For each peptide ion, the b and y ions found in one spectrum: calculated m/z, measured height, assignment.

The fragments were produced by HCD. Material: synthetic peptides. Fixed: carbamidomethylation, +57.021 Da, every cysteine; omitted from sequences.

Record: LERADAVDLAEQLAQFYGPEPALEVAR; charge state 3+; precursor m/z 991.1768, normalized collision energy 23
175.119 49 y1
243.134 6 b2
246.156 80 y2
345.224 98 y3
378.224 74 y7++
399.235 28 b3
435.719 13 b8++
470.272 20 b4
474.267 87 y4
491.272 272 y9++
492.261 49 b9++
519.783 133 y10++
527.780 63 b10++
585.299 42 b5
587.351 53 y5
592.301 103 b11++
601.314 191 y11++
656.331 388 b12++
656.336 388 b6
658.388 12 y6
674.848 106 y12++
712.873 285 b13++
738.878 76 y13++
748.391 192 b14++
755.441 415 y7
774.396 37 y14++
812.420 276 b15++
830.938 28 y15++
870.432 85 b8
884.484 22 y8
885.955 390 b16++
894.968 21 y16++
959.489 34 y17++
967.486 132 b17++
981.536 655 y9
983.516 138 b9
995.997 110 b18++
1038.558 999 y10
1054.553 103 b10
1109.045 36 b20++
1109.063 36 y20++
1183.595 91 b11
1193.090 9 b22++
1201.621 551 y11
1249.632 7 b23++
1311.654 81 b12
1314.153 12 b24++
1348.690 237 y12
1363.687 8 b25++
1424.738 72 b13
1476.748 135 y13
1495.775 102 b14
1547.785 80 y14
1623.834 47 b15
1660.869 17 y15
1770.902 41 b16
1933.965 12 b17
1990.987 29 b18

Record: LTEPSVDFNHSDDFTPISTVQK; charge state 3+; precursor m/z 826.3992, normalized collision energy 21
147.113 35 y1
215.139 235 b2
275.171 28 y2
344.182 148 b3
386.732 132 y7++
437.256 48 y8++
528.266 20 b5
562.320 45 y5
627.335 24 b6
729.313 22 b13++
772.456 265 y7
794.884 36 y14++
853.371 53 b15++
868.418 50 y15++
873.504 39 y8
925.931 96 y16++
1018.982 62 y18++
1020.572 29 y9
1067.508 999 y19++
1132.029 197 y20++
1135.599 18 y10
1182.553 62 y21++

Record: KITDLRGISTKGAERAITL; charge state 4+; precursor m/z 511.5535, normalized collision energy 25
132.102 37 y1
233.150 36 y2
242.186 9 b2
364.227 2 b6++
405.247 4 b11+++
415.740 5 y8++
447.933 4 b13+++
449.279 2 b8++
458.261 256 b4
479.788 8 y9++
491.623 8 y14+++
492.795 4 b9++
529.318 999 y15+++
530.311 40 y10++
542.981 5 b15+++
543.319 21 b10++
566.660 5 b16+++
567.660 4 y16+++
601.343 136 y17+++
604.355 46 b17+++
607.367 19 b11++
638.037 60 b18+++
639.037 169 y18+++
658.880 5 y13++
702.414 7 y6
773.452 4 y7
830.473 26 y8

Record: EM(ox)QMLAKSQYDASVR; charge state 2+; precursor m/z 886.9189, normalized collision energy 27
175.119 178 y1
277.085 71 b2
361.219 74 y3
405.144 164 b3
432.257 611 y4
536.184 256 b4
547.283 53 y5
649.268 156 b5
684.851 142 y12++
710.347 82 y6
720.305 201 b6
748.880 224 y13++
838.405 168 y7
925.437 999 y8
1053.532 725 y9
1124.569 722 y10
1237.654 384 y11
1341.581 194 b11
1368.694 65 y12

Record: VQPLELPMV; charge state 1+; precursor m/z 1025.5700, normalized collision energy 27
228.134 96 b2
249.127 12 y2
325.187 31 b3
346.180 273 y3
438.271 56 b4
459.264 204 y4
567.314 279 b5
588.306 16 y5
680.398 999 b6
777.451 38 b7
798.443 518 y7
908.491 62 b8
926.502 6 y8

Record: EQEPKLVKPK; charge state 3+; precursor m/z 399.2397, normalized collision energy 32
122.586 3 y2++
147.113 129 y1
186.634 4 y3++
236.168 23 y4++
244.166 999 y2
258.108 46 b2
292.710 38 y5++
356.758 120 y6++
372.261 332 y3
387.151 8 b3
405.284 488 y7++
469.805 3 y8++
471.329 270 y4
533.835 6 y9++
584.413 368 y5
712.508 110 y6
725.383 3 b6
809.561 29 y7
824.451 4 b7

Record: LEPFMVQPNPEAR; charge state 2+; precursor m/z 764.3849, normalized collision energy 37
175.119 98 y1
243.134 113 b2
246.156 194 y2
340.187 12 b3
472.251 117 y4
586.294 48 y5
618.296 11 b5
643.322 14 y11++
683.347 999 y6
717.364 7 b6
811.406 386 y7
910.474 476 y8
1041.515 418 y9
1188.583 165 y10
1285.636 210 y11

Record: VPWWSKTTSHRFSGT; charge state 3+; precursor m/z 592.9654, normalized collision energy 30
120.066 115 y1
177.087 22 y2
197.128 154 b2
352.677 44 y6++
383.208 51 b3
396.193 47 y7++
411.187 12 y4
446.717 42 y8++
497.241 86 y9++
561.289 83 y10++
567.289 69 y5
569.287 19 b4
604.805 351 y11++
605.804 26 b10++
697.844 999 y12++
704.347 87 y6
790.884 869 y13++
791.379 825 y7
829.415 26 b14++
839.410 386 y14++
892.427 77 y8
993.475 117 y9
1208.602 65 y11
1394.681 17 y12

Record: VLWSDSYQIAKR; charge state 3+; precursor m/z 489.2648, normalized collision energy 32
175.119 383 y1
187.629 5 y3++
213.160 417 b2
244.171 8 y4++
303.214 163 y2
308.200 37 y5++
374.251 547 y3
389.732 96 y6++
399.239 14 b3
433.248 371 y7++
486.271 14 b4
487.335 513 y4
490.762 324 y8++
534.278 999 y9++
601.298 17 b5
615.394 588 y5
627.317 810 y10++
683.859 97 y11++
778.457 329 y6
865.489 466 y7
980.516 551 y8
1067.548 831 y9
1253.627 15 y10

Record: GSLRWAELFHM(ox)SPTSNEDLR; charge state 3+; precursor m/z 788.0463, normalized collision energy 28
175.119 72 y1
288.203 999 y2
403.230 16 y3
414.246 29 b4
457.248 13 b8++
466.228 37 y8++
509.744 10 y9++
530.782 9 b9++
532.273 9 y4
583.261 32 y10++
599.312 502 b10++
600.325 117 b5
651.791 211 y11++
671.362 34 b6
672.830 369 b11++
716.346 308 b12++
725.325 45 y12++
733.348 51 y6
781.867 58 y13++
800.405 183 b7
815.396 12 b14++
834.395 48 y7
913.489 151 b8
931.448 470 y8
974.947 33 y16++
1018.480 404 y9
1037.968 402 b18++
1060.557 437 b9
1165.515 176 y10
1197.616 56 b10
1302.574 17 y11

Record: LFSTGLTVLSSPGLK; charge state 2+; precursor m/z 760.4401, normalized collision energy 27
147.113 130 y1
260.197 72 y2
261.160 657 b2
348.192 178 b3
414.271 307 y4
501.303 270 y5
506.261 83 b5
588.335 462 y6
619.345 84 b6
630.364 67 y13++
701.419 672 y7
720.393 80 b7
800.488 542 y8
901.535 999 y9
1014.619 246 y10
1071.641 648 y11
1172.688 287 y12
1259.721 879 y13

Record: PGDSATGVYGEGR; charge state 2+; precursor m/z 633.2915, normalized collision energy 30
155.081 302 b2
175.119 88 y1
232.140 301 y2
270.108 766 b3
357.140 304 b4
361.183 44 y3
418.204 306 y4
428.178 321 b5
529.225 143 b6
581.268 639 y5
586.247 69 b7
680.336 158 y6
685.315 178 b8
737.358 891 y7
838.405 999 y8
848.378 82 b9
909.442 353 y9
996.474 301 y10
1034.443 57 b11
1111.501 248 y11
1168.523 451 y12

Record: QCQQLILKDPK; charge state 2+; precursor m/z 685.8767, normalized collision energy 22
147.113 14 y1
244.166 999 y2
289.096 27 b2
359.193 37 y3
417.155 13 b3
487.287 25 y4
541.832 6 y9++
545.214 11 b4
564.298 8 b9++
600.372 41 y5
612.824 3 b10++
621.847 26 y10++
658.298 18 b5
713.456 29 y6
771.382 31 b6
826.540 18 y7
884.466 20 b7
954.598 18 y8
1012.561 11 b8
1082.657 26 y9
1127.588 572 b9